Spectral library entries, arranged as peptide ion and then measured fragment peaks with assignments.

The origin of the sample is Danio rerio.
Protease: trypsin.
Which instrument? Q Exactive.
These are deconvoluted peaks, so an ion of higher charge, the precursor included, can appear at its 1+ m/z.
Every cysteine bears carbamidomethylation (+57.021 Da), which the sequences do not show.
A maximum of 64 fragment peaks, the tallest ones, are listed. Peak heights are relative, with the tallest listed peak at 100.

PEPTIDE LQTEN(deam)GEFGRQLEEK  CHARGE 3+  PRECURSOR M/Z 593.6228
101.071 9 imm. Q
102.055 12 imm. E
107.050 7
110.072 7
120.081 8 imm. F
129.102 19 y1-H2O
130.086 13 y1-NH3
131.118 46
135.068 5
136.076 23
137.084 9
140.070 6
147.113 24 y1
152.070 7
154.086 8
157.133 5
169.097 7
177.102 5
185.027 14
185.093 6
201.022 5
202.053 46
203.103 21 y3++
208.097 9
213.087 5
218.048 9
225.123 17 b2-NH3
231.096 8
234.043 5
240.135 5
242.150 28 b2
252.053 19
258.145 16 y2-H2O
259.076 8
267.030 35
276.156 18 y2
284.056 100
296.056 22
310.071 18
316.046 11
334.056 20
341.076 40
355.069 13
381.213 5
387.185 6 y3-H2O
414.270 16
550.263 11
621.301 6
662.388 9
705.388 5
710.327 6 y12-NH3++
770.354 8
815.866 5
824.884 7
825.379 9
1006.530 14 y8
1032.461 6
1192.596 51 y10
1261.602 5
1307.620 80 y11
1436.663 15 y12
1519.681 6
1537.712 55 y13
1629.745 7
Match probability: 99%

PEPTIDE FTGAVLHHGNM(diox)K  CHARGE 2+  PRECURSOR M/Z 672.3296
102.420 7
110.072 52 imm. H
120.081 98 imm. F
128.071 7
129.102 33 y1-H2O
130.086 30 y1-NH3
136.075 13
143.119 8
147.113 49 y1
159.077 14 TG internal
175.119 19
176.107 50
176.120 7
183.149 68
200.140 10
211.144 19
221.128 74 a2
223.108 31
228.134 25 GAV internal
230.112 21 TGA internal
244.130 16
249.124 25 b2
262.141 17
275.126 8 HH internal
288.133 27 b3-H2O
306.143 21 b3
310.142 21 y2
325.185 16
329.181 17 TGAV internal
341.183 25
349.186 19 a4
377.181 30 b4
388.213 11
392.197 8
414.214 18
424.187 7 y3
458.480 10
476.247 7 b5
481.206 19 y4
519.762 8 y9++
548.267 17 y10++
548.776 33
566.746 8
590.282 8 b11-H2O++
598.788 30 y11++
618.265 80 y5
628.786 11
641.308 8
663.322 19 p-H2O++
663.815 17 p-NH3++
720.665 21
737.318 8
755.326 51 y6
868.415 85 y7
868.582 9
967.459 14 y8
968.484 8
1038.510 18 y9
1069.499 14
1095.526 47 y10
1097.522 8
1133.476 10
1278.609 37
1342.616 100
Match probability: 90%